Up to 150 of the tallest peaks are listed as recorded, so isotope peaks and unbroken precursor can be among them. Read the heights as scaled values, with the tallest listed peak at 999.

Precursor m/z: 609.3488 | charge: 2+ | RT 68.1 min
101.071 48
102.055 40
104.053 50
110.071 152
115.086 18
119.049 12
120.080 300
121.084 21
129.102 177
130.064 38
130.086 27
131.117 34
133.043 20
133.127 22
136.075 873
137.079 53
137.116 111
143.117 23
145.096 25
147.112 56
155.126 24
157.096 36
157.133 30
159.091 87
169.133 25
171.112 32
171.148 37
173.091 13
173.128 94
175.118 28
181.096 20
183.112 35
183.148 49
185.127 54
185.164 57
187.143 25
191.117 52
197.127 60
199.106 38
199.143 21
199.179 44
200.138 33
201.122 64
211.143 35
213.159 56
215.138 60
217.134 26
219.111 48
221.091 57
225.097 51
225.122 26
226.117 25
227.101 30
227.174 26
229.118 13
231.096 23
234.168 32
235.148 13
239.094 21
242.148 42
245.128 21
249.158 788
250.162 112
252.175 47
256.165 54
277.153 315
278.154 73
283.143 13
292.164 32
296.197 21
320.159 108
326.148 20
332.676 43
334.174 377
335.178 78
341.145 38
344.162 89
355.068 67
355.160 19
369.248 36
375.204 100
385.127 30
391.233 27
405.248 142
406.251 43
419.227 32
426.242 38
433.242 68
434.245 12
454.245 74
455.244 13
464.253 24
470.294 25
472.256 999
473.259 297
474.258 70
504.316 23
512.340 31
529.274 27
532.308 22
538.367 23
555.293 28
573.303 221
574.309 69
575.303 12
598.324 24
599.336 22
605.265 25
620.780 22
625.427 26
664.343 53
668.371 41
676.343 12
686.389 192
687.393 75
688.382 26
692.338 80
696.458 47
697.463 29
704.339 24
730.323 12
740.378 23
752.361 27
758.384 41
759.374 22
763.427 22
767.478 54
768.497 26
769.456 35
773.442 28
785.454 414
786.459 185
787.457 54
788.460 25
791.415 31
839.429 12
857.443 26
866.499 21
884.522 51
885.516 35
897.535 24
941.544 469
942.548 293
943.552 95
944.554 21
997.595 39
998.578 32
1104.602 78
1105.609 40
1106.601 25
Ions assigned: y1 = 147.112; y3 = 375.204; y4 = 472.256; y5 = 573.303; y6 = 686.389; y7 = 785.454; y8 = 884.522; y9 = 941.544; y10 = 1104.602; b2 = 277.153; b3 = 334.174; b4 = 433.242; b5 = 532.308; y1-H2O = 129.102; y1-NH3 = 130.086; y4-H2O = 454.245; y5-H2O = 555.293; y6-H2O = 668.371; a2 = 249.158; a4 = 405.248; a5 = 504.316; internal GV = 157.096; internal TP-CO = 171.112; internal VV-CO = 171.148; internal TP-H2O = 181.096; internal VL-CO = 185.164; internal LT-CO = 187.143; internal LT-H2O = 197.127; internal TP = 199.106; internal VV = 199.143; internal VL = 213.159; internal LT = 215.138; internal YG = 221.091; internal GVV = 256.165; internal YGV = 320.159; internal GVVL = 369.248; internal YGVV = 419.227; imm. M = 104.053; imm. Y = 136.075; imm. Y iso1 = 137.079; a2 iso1 = 250.162; b2 iso1 = 278.154; b3 iso1 = 335.178; a4 iso1 = 406.251; b4 iso1 = 434.245; y4-H2O iso1 = 455.244; y4 iso1 = 473.259; y4 iso2 = 474.258; y5 iso1 = 574.309; y6 iso1 = 687.393; y7 iso1 = 786.459; y7 iso2 = 787.457; y7 iso3 = 788.460; y9 iso1 = 942.548; y9 iso2 = 943.552; y9 iso3 = 944.554; y10 iso1 = 1105.609
First choice: LYGVVLTPPMK
Match confidence: 0.99
Could also be: nothing close
PTMs: none
Chemical formula: C58H96N12O14S
Theoretical neutral mass: 1216.6890 Da
Protein: Activated CDC42 kinase 1 (TNK2, Q07912)
Protein's organism: Homo sapiens

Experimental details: Biological source: Homo sapiens. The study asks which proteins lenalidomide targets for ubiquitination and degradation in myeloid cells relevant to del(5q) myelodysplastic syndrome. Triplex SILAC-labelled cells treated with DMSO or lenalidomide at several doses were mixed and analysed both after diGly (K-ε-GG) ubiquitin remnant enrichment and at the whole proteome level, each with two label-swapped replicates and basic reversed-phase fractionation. Conditions of this sample: extract: whole proteome; method: triplex SILAC (light/medium/heavy), basic reversed-phase fractionation, Q Exactive; silac mix: light lenalidomide 1 uM, medium lenalidomide 10 uM, heavy DMSO; fraction: 23. Peptides were produced with trypsin as the protease. Peptide fragmentation: HCD.